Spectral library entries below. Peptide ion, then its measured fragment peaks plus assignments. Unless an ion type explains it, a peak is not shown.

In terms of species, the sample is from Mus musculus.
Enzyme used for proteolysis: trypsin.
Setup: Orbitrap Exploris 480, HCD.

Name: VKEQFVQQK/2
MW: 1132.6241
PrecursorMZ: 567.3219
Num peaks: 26
129.102 100 y1-H2O
130.087 5 y1-NH3
147.113 13 y1
228.171 12 b2
257.161 3 y2-H2O
258.146 7 y2-NH3
275.172 7 y2
357.214 6 b3
385.221 5 y3-H2O
386.204 8 y3-NH3
403.231 7 y3
502.302 8 y4
504.246 3 EQFV internal
509.274 8 y8-NH3^2
517.786 31 y8^2
558.804 11 precursor-NH3^2
649.369 13 y5
731.411 4 b6
760.399 8 y6-NH3
777.424 13 y6
859.466 4 b7
888.462 8 y7-H2O
889.448 8 y7-NH3
906.469 54 y7
987.528 2 b8
1034.564 3 y8
Conf.: 99%

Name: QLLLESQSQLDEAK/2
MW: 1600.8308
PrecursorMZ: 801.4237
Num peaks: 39
130.086 4 y1-NH3
147.113 9 y1
199.180 10 LL-CO internal
214.155 55 a2
218.150 14 y2
224.139 17 b2-H2O
225.122 4 b2-NH3
227.176 11 LL internal
242.150 56 b2
243.134 11 LE internal
329.185 7 y3-H2O
337.224 11 b3-H2O
338.208 26 b3-NH3
347.191 9 y3
355.234 57 b3
444.210 4 y4-H2O
450.311 5 b4-H2O
451.293 13 b4-NH3
462.221 13 y4
468.321 8 b4
575.304 12 y5
579.353 7 b5-H2O
580.334 3 b5-NH3
597.357 5 b5
624.315 5 y11^2
703.366 11 y6
790.396 33 y7
792.417 90 precursor-H2O^2
900.451 5 y8-H2O
901.427 8 y8-NH3
918.455 18 y8
988.458 6 y9-NH3
1005.485 90 y9
1116.510 17 y10-H2O
1134.529 100 y10
1229.591 4 y11-H2O
1247.610 81 y11
1360.696 58 y12
1473.772 4 y13
Conf.: 99%

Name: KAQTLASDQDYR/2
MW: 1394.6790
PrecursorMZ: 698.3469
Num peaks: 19
175.119 28 y1
182.129 13 b2-H2O
200.138 12 b2
328.200 15 b3
338.182 100 y2
411.235 15 b4-H2O
542.333 20 b5
581.271 24 y4
625.791 17 y11-NH3^2
689.329 80 precursor-H2O^2
783.331 37 y6
854.362 91 y7
967.446 44 y8
1050.464 14 y9-H2O
1058.521 60 b10
1068.503 42 y9
1179.507 18 y10-NH3
1196.557 30 y10
1267.592 53 y11
Conf.: 99%